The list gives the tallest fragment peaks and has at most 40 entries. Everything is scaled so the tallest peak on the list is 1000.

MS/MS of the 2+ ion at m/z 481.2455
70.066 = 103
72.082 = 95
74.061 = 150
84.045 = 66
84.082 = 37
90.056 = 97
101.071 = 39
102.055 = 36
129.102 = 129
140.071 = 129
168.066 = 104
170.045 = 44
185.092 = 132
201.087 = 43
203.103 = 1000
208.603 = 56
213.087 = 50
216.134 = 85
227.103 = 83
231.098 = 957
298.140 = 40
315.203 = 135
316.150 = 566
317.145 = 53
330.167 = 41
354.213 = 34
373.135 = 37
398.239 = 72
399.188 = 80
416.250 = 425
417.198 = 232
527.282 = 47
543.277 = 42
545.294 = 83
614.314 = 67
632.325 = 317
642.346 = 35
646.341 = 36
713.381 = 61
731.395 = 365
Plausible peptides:
- TEVSKTPEA - high, 99%
Modified residues: none
Chemical formula: C40H68N10O17
Precursor error: +0.1 ppm
Matched intensity: 85%
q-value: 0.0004
Source protein: Melanoma-associated antigen D2 (MAGED2, Q9UNF1)
Protein positions: 67-75
Measured neutral mass: 960.476 Da
Peak labels:
70.066 = 103 imm P
72.082 = 95 imm V
74.061 = 150 a1
84.045 = 66 imm E-H2O
84.082 = 37 imm K-NH3
90.056 = 97 y1
101.071 = 39 ?
102.055 = 36 imm E
129.102 = 129 ?
140.071 = 129 ?
168.066 = 104 ?
170.045 = 44 ?
185.092 = 132 ?
201.087 = 43 y2-H2O
203.103 = 1000 a2
208.603 = 56 ?
213.087 = 50 b2-H2O
216.134 = 85 int. SK
227.103 = 83 int. PE
231.098 = 957 b2
298.140 = 40 y3-H2O
315.203 = 135 int. VSK
316.150 = 566 y3
317.145 = 53 ?
330.167 = 41 b3
354.213 = 34 ?
373.135 = 37 ?
398.239 = 72 ?
399.188 = 80 b4-H2O
416.250 = 425 int. VSKT
417.198 = 232 b4
527.282 = 47 b5-H2O
543.277 = 42 ?
545.294 = 83 b5
614.314 = 67 y6-H2O
632.325 = 317 y6
642.346 = 35 ?
646.341 = 36 b6
713.381 = 61 y7-H2O
731.395 = 365 y7

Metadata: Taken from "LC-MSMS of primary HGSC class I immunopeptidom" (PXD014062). Sample origin: Homo sapiens. Conditions of this sample: material: ovarian tumor tissue; clinical group: high-grade serous ovarian carcinoma; extract: MHC class I immunoprecipitated peptides (W6/32). These are peptides measured without any protease digest. Measurements were performed with Q Exactive HF as the instrument.